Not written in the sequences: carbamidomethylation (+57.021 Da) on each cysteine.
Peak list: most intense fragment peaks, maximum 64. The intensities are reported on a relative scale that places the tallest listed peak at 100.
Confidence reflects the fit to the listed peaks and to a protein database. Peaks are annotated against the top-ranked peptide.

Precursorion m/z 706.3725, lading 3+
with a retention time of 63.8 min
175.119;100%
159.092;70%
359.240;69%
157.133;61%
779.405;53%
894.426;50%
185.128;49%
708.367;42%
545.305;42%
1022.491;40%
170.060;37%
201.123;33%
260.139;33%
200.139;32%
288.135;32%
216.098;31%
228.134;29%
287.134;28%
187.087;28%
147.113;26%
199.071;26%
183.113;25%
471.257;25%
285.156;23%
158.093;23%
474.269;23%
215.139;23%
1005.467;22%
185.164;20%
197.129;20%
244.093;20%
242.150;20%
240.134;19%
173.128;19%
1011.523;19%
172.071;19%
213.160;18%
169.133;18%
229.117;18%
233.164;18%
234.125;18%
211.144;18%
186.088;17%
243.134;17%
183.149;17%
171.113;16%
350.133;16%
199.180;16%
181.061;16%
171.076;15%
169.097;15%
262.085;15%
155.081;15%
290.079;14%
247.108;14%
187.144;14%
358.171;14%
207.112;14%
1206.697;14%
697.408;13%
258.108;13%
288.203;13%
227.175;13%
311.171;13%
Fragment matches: 175.119 y1 +R | 288.203 y2 +L | 359.240 y3 +A | 474.269 y4 +D | 545.305 y5 +A | 708.367 y6 +Y | 779.405 y7 +A | 894.426 y8 +D | 1022.491 y9 +Q | 185.128 b2 +AL | 471.257 b5 +TNA | 158.093 y1-NH3 | 1005.467 y9-NH3 | 157.133 a2 | 242.150 int. AIG | 258.108 int. ADA | 285.156 int. IGN | 287.134 int. TNA | 350.133 int. DAY
Best hit: ALTNAIGNLNIQDAYADALR (0.99)
Molecular formula: C91H149N27O31 | Precursor mass error: +2.1 ppm | Intensity explained: 43% | Bonds covered: 11 of 19 | Neutral mass: 2116.096 Da | Residues the ladder does not order: A1-L2, T3-A5, I6-I11

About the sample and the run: The sample was digested using trypsin. Fragmentation used: HCD.